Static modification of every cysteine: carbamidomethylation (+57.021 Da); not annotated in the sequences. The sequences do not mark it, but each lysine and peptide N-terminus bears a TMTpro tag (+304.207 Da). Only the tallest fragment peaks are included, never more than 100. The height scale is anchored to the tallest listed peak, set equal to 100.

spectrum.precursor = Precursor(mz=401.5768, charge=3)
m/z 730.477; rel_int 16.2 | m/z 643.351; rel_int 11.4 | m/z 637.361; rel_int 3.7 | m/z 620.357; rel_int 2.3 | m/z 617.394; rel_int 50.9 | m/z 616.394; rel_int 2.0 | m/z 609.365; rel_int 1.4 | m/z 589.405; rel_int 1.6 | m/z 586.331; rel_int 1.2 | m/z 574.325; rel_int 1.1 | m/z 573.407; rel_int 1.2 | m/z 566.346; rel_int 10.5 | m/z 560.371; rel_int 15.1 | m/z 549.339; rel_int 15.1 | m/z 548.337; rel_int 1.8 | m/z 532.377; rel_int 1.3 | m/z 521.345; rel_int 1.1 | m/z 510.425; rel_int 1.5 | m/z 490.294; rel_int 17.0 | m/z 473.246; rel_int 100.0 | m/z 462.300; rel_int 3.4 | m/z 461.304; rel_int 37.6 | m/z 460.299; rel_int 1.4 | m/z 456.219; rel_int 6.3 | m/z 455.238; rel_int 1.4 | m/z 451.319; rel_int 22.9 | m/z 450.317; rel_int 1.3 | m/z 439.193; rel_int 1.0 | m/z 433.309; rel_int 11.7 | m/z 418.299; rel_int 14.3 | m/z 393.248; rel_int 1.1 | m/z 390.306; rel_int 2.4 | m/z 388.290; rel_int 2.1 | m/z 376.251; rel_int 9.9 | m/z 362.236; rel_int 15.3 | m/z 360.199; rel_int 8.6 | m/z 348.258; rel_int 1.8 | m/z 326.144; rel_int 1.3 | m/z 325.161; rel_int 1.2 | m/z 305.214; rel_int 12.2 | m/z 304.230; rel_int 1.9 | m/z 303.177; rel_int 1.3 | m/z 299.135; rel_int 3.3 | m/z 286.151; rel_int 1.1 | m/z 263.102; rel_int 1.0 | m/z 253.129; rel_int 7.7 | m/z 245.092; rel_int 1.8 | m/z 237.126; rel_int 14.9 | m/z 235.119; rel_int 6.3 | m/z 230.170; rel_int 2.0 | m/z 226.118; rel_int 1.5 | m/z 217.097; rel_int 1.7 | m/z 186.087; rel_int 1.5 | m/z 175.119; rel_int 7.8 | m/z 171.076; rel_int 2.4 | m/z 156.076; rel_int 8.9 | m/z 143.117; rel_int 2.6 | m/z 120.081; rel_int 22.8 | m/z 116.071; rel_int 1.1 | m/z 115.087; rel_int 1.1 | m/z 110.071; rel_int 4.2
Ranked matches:
1. GVVGLP[Oxidation]GQR [highly likely, 90%]
Modified residues: oxidation on P6; Precursor error: -1.5 ppm; Explained intensity: 63%; Bond coverage: 8 of 8; Source protein: Collagen alpha-1(I) chain (COL1A1, P02452); Position in protein: 959-967; Neutral mass: 1201.709 Da
Ions assigned:
473.246: y(4)
617.394: b(4)
461.304: b(2)
730.477: b(5)
362.236: b(1)
560.371: b(3)
237.126: y(4)++
305.214: tag ion
433.309: a(2)
643.351: y(6)
360.199: y(3)
175.119: y(1)
456.219: y(4)-NH3
299.135: internal-P[Oxidation]GQ
171.076: internal-P[Oxidation]G
186.087: internal-GQ
455.238: y(4)-H2O
532.377: a(3)
303.177: y(2)
586.331: y(5)
286.151: y(2)-NH3

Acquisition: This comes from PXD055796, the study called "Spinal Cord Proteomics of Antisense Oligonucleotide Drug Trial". The origin of the sample is Homo sapiens. Recorded for this sample: run type: fraction series; material: spinal cord tissue; extract: high-pH reversed-phase peptide fraction; fraction: 87. Proteolysis: trypsin. Instrument and fragmentation method: Orbitrap Astral, HCD.